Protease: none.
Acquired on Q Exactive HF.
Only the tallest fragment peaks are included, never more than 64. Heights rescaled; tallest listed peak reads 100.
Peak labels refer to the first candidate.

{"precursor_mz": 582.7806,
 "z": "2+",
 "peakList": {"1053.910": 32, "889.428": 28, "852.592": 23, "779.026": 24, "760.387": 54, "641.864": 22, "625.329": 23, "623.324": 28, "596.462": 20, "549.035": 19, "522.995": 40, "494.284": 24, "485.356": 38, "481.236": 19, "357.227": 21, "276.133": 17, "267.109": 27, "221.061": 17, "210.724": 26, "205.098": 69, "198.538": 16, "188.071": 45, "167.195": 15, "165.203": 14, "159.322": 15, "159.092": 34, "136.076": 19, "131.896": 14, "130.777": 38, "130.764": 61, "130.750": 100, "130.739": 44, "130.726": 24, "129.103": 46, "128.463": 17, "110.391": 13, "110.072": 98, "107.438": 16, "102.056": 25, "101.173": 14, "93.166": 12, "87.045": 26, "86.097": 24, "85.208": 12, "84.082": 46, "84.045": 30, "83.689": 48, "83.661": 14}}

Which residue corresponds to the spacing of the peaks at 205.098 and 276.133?
The residue mass of alanine (A) is 71.037, which matches the gap of 71.035.

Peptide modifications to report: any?
No reportable modification.

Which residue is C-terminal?
W, that is, tryptophan.

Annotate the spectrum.
205.098 y1+ +W | 276.133 y2+ +A | 357.227 b3+ +VTR | 494.284 b4+ +H | 623.324 b5+ +E | 760.387 b6+ +H | 889.428 b7+ +E | 84.045 immonium E-H2O | 102.056 immonium E | 110.072 immonium H | 159.092 immonium W

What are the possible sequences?
VTRHEHEAW
Chance of being right: 0.99

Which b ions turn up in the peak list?
b3, b4, b5, b6 and b7.

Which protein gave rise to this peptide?
NBAS subunit of NRZ tethering complex (NBAS, A2RRP1), residues 1613 to 1621.

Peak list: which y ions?
y1 and y2.

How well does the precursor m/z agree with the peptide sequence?
By calculation the m/z is 582.7809, which means an error of -0.5 ppm.